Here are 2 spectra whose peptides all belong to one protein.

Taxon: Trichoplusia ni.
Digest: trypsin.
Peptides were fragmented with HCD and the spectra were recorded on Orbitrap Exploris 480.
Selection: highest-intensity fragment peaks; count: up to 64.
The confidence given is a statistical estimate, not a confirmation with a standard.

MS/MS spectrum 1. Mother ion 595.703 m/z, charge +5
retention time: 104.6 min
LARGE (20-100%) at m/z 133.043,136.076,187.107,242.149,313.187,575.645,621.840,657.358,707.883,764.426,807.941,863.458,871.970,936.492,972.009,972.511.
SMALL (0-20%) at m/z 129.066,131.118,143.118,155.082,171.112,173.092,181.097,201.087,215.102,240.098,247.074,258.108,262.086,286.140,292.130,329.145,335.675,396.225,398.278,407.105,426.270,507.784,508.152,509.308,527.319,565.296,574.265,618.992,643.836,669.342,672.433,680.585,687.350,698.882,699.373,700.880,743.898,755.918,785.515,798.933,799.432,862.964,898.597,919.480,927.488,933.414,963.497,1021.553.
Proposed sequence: LQAITC(cam)MDVAEQSLTALDMLSRRHSK (0.99)
Fragment annotation: 133.043 imm(C(cam)); 143.118 internal-VA-CO; 155.082 internal-TA-H2O; 171.112 internal-VA; 173.092 internal-TA; 187.107 internal-DV-CO; 201.087 internal-AE; 215.102 internal-DV; 240.098 internal-EQ-H2O; 242.149 b2; 247.074 internal-MD; 258.108 internal-EQ; 262.086 internal-TC(cam); 286.140 internal-DVA; 313.187 b3; 329.145 internal-AEQ; 398.278 a4; 407.105 internal-C(cam)MD; 426.270 b4; 507.784 y8^2; 508.152 internal-TC(cam)MD; 509.308 b5-H2O; 527.319 b5; 565.296 y9^2; 621.840 y10^2; 657.358 y11^2; 669.342 b6-H2O; 687.350 b6; 698.882 y12-H2O^2; 699.373 y12-NH3^2; 707.883 y12^2; 755.918 y13-NH3^2; 764.426 y13^2; 798.933 y14-H2O^2; 799.432 y14-NH3^2; 807.941 y14^2; 862.964 y15-H2O^2; 863.458 y15-NH3^2; 871.970 y15^2; 927.488 y16-H2O^2; 933.414 b8; 936.492 y16^2; 963.497 y17-NH3^2; 972.009 y17^2; 972.511 y17^2 13C; 1021.553 y18^2

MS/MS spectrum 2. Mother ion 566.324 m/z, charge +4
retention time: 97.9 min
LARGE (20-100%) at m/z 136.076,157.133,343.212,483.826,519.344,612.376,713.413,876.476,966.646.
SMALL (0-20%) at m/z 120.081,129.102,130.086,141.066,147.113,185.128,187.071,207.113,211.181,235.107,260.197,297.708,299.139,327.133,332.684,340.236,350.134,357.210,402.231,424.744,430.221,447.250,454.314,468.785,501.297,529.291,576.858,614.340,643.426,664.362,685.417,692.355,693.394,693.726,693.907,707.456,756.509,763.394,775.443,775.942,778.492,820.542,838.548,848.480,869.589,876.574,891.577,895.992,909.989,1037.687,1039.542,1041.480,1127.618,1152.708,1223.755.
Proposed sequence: AILRC(cam)VYYADAPLLRQVLK (0.99)
Fragment annotation: 129.102 y1-H2O; 130.086 y1-NH3; 136.076 imm(Y); 147.113 y1; 157.133 a2; 185.128 b2; 187.071 internal-AD; 207.113 internal-YA-CO; 235.107 internal-YA; 260.197 y2; 299.139 internal-YY-CO; 327.133 internal-YY; 350.134 internal-YAD; 357.210 b6^2; 430.221 internal-LRC(cam); 454.314 b4; 483.826 y8^2; 519.344 y9^2; 529.291 internal-LRC(cam)V; 576.858 y10^2; 612.376 y11^2; 614.340 b5; 643.426 y5; 685.417 a6; 693.394 y17^3; 693.726 y17^3 13C; 693.907 y12^2; 707.456 internal-PLLRQV; 713.413 b6; 756.509 y6; 775.443 y13^2; 775.942 y13^2 13C; 848.480 a7; 869.589 y7; 876.476 b7; 895.992 y15-H2O^2; 966.646 y8; 1037.687 y9; 1039.542 b8; 1152.708 y10; 1223.755 y11

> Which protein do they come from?
E3 ubiquitin-protein ligase (LOC113507692, A0A7E5WZW1).